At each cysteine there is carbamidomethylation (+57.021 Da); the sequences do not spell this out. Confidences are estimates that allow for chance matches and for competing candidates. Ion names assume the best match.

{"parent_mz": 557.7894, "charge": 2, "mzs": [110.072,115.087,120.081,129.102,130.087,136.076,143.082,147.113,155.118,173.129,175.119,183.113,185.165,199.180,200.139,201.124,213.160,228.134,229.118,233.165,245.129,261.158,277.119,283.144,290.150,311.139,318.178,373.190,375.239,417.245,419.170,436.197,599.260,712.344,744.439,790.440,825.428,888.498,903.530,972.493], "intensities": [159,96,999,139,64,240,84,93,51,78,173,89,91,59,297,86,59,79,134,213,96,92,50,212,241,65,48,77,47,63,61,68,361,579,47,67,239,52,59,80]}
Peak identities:
ion	m/z
y1	175.119
y3	436.197
y4	599.260
y5	712.344
y6	825.428
y7	972.493
b2	143.082
b3	290.150
y3-NH3	419.170
a2	115.087
internal-FI-CO	233.165
internal-FI	261.158
Imm-F	120.081
Imm-Y	136.076
Leading candidate: AAFILYCTR
Estimated confidence: 99%
Other possibilities: nothing close
Formula: C51H79N13O13S | Calculated mass: 1113.5641 Da | Precursor error: +0.1 ppm | Intensity explained: 60% | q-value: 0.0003

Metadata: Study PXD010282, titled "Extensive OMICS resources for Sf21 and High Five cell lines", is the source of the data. The study covers Spodoptera frugiperda and Trichoplusia ni. The sample: strain: Sf21; material: cells; extract: tryptic peptides, high pH reversed-phase prefractionated; method: MaxQuant Andromeda peak list, HCD FTMS. Cleavage enzyme: trypsin. Note that fragments of known charge are reported as if singly charged.